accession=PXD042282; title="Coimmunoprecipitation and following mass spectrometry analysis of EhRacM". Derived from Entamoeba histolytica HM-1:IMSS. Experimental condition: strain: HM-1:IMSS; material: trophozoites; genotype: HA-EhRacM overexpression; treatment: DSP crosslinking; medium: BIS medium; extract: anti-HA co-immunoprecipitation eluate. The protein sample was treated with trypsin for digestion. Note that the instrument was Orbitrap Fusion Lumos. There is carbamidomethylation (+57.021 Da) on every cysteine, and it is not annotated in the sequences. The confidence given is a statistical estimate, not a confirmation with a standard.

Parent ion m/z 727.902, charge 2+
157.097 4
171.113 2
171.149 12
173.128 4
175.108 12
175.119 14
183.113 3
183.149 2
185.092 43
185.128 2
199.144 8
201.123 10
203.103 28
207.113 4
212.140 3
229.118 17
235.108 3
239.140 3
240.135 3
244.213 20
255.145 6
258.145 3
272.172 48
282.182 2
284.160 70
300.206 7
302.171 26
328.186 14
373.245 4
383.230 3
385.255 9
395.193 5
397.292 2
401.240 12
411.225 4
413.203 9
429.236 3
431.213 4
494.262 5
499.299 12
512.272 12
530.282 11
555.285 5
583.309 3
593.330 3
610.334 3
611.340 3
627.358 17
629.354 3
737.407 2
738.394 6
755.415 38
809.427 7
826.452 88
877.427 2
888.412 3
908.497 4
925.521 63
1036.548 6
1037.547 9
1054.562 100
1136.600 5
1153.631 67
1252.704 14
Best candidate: TTVVEVAQQNLPR
Certainty: 0.99
Molecular formula: C62H107N19O21
Monoisotopic mass: 1453.7889 Da
Backbone bonds with an ion: 11 of 12
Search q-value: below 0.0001
Source protein: AP-3 complex subunit delta (EHI_164810, C4M1X4)
Neutral mass: 1453.789 Da
Fragment assignments: 1054.562 is y9, 826.452 is y7, 284.160 is b3-18, 1153.631 is y10, 925.521 is y8, 272.172 is y2, 185.092 is b2-18, 755.415 is y6, 203.103 is b2, 302.171 is b3, 229.118 is int. VE, 627.358 is y5, 328.186 is int. VVE, 175.119 is y1, 1252.704 is y11, 175.108 is a2, 512.272 is b5-18, 499.299 is y4, 171.149 is int. VV-28, 401.240 is b4, 530.282 is b5, 201.123 is int. TV, 1037.547 is y9-17, 385.255 is y3, 199.144 is int. VV, 809.427 is y7-17, 1036.548 is y9-18, 738.394 is y6-17, 255.145 is y2-17, 1136.600 is y10-17, 173.128 is int. TV-28, 373.245 is a4, 908.497 is y8-17, 611.340 is b6-18, 629.354 is b6, 383.230 is b4-18, 183.113 is int. TV-18, 429.236 is int. TVVE, 610.334 is y5-17, 171.113 is int. VA